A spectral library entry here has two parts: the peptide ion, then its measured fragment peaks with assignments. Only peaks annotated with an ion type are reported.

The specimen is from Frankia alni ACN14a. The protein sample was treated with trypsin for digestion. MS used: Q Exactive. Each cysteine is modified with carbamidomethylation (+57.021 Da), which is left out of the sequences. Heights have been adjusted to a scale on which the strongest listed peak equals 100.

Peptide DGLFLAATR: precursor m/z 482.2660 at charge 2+
74.061 4 T immonium
86.097 100 L/I immonium
120.081 37 F immonium
143.118 3 int. GL-CO
158.092 3 y1-NH3
171.112 3 int. GL
173.056 6 b2
173.092 3 int. AT
175.119 18 y1
233.165 9 int. LF-CO
258.146 8 a3
259.141 5 y2-NH3
261.161 4 int. LF
276.167 6 y2
286.140 20 b3
347.205 7 y3
418.241 30 y4
531.326 27 y5
678.394 34 y6
Match probability: 99%

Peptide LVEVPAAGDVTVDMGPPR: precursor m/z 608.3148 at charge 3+
175.119 100 y1
185.165 70 a2
213.160 61 b2
342.203 52 b3
369.223 33 y3
412.183 58 int. PAAGD
426.247 62 y4
557.287 80 y5
672.311 78 y6
771.384 43 y7
872.431 52 y8
Match probability: 99%

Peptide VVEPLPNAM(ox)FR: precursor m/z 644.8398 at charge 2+
102.055 5 E immonium
171.149 100 a2
175.119 23 y1
183.149 45 int. PL-CO
199.144 80 b2
211.144 21 int. PL
212.103 6 int. PN
229.118 9 int. VE
328.186 10 b3
367.669 6 y6-NH3 2+
376.181 73 y6 2+
432.723 8 y7 2+
481.252 10 y8 2+
540.258 7 y4
654.303 9 y5
687.357 35 y6-CH4SO
751.355 85 y6
864.443 5 y7
897.494 61 y8-CH4SO
961.493 53 y8
1026.538 14 y9-CH4SO
1090.533 10 y9
Match probability: 99%